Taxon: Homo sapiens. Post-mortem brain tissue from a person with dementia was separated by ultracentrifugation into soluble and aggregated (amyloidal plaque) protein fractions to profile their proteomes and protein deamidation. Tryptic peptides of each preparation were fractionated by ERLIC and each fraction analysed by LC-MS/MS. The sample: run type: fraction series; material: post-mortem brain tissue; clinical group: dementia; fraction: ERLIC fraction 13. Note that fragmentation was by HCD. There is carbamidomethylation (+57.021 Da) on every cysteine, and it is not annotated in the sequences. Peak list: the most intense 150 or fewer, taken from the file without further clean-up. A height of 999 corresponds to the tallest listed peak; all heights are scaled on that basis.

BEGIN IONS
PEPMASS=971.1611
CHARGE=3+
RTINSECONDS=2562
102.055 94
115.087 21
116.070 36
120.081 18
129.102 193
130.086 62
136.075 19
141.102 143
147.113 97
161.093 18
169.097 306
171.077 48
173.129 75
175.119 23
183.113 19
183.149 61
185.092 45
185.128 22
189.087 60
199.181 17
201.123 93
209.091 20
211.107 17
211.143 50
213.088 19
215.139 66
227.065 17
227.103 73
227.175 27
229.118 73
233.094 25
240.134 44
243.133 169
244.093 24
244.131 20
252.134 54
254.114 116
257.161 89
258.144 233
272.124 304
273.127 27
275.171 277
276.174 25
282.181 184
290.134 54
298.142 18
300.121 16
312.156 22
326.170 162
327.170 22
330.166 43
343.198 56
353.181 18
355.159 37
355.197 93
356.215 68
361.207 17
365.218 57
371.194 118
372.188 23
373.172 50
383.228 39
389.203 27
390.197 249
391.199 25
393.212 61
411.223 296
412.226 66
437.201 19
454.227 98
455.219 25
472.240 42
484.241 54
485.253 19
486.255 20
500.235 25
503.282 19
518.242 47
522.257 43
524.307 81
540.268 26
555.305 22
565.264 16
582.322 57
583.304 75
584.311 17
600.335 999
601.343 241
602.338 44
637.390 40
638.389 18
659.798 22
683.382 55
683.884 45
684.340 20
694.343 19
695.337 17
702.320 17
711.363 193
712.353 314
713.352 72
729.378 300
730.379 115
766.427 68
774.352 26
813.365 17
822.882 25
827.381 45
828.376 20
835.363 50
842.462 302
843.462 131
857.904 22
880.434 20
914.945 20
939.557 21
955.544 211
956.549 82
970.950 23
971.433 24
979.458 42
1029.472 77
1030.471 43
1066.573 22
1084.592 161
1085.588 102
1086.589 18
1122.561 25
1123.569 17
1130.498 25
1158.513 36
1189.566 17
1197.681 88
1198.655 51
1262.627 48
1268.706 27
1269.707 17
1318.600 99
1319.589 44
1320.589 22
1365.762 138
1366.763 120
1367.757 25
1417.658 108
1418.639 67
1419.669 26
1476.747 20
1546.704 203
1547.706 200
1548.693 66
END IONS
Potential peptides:
  STTVETTDPEKEVEPALELLEPIDQK [99%]
Modifications: none; Explained intensity: 83%; Cleavages seen: 20 of 25; Source protein: Rab GDP dissociation inhibitor alpha (GDI1, P31150)
Annotated peaks: 147.113 [y1], 275.171 [y2], 390.197 [y3], 503.282 [y4], 600.335 [y5], 729.378 [y6], 842.462 [y7], 955.544 [y8], 1084.592 [y9], 1197.681 [y10], 1268.706 [y11], 1365.762 [y12], 683.382 [y12^2], 189.087 [b2], 290.134 [b3], 389.203 [b4], 518.242 [b5], 835.363 [b8], 1189.566 [b11], 1318.600 [b12], 659.798 [b12^2], 1417.658 [b13], 1546.704 [b14], 857.904 [b16^2], 129.102 [y1-H2O], 130.086 [y1-NH3], 257.161 [y2-H2O], 258.144 [y2-NH3], 372.188 [y3-H2O], 373.172 [y3-NH3], 486.255 [y4-NH3], 582.322 [y5-H2O], 583.304 [y5-NH3], 711.363 [y6-H2O], 712.353 [y6-NH3], 1066.573 [y9-H2O], 171.077 [b2-H2O], 272.124 [b3-H2O], 371.194 [b4-H2O], 500.235 [b5-H2O], 161.093 [a2], 361.207 [a4], 141.102 [PA-CO internal], 169.097 [PA internal], 173.129 [TV-CO internal], 183.113 [TV-H2O internal], 183.149 [PI-CO internal], 185.092 [DP-CO internal], 185.128 [AL internal], 199.181 [LL-CO internal], 201.123 [TV internal], 209.091 [PE-H2O internal], 211.107 [VE-H2O internal], 211.143 [PI internal], 213.088 [DP internal], 215.139 [LE-CO internal], 227.103 [PE internal], 227.175 [LL internal], 229.118 [VE internal], 243.133 [LE internal], 244.093 [DQ internal], 282.181 [PAL internal], 298.142 [EPA internal], 312.156 [TVE-H2O internal], 326.170 [VEP internal], 330.166 [TVE internal], 355.197 [PEK internal], 356.215 [LEL internal], 411.223 [EPAL internal], 454.227 [PIDQ internal], 484.241 [PEKE internal], 524.307 [PALEL internal], 637.390 [PALELL internal], 102.055 [immonium E], 273.127 [b3-H2O iso1], 276.174 [y2 iso1], 327.170 [VEP internal iso1], 391.199 [y3 iso1], 412.226 [EPAL internal iso1], 584.311 [y5-NH3 iso1], 601.343 [y5 iso1], 638.389 [PALELL internal iso1], 683.884 [y12^2 iso1], 713.352 [y6-NH3 iso1], 730.379 [y6 iso1], 843.462 [y7 iso1], 956.549 [y8 iso1], 1085.588 [y9 iso1], 1086.589 [y9 iso2], 1269.707 [y11 iso1], 1366.763 [y12 iso1], 1367.757 [y12 iso2], 1547.706 [b14 iso1]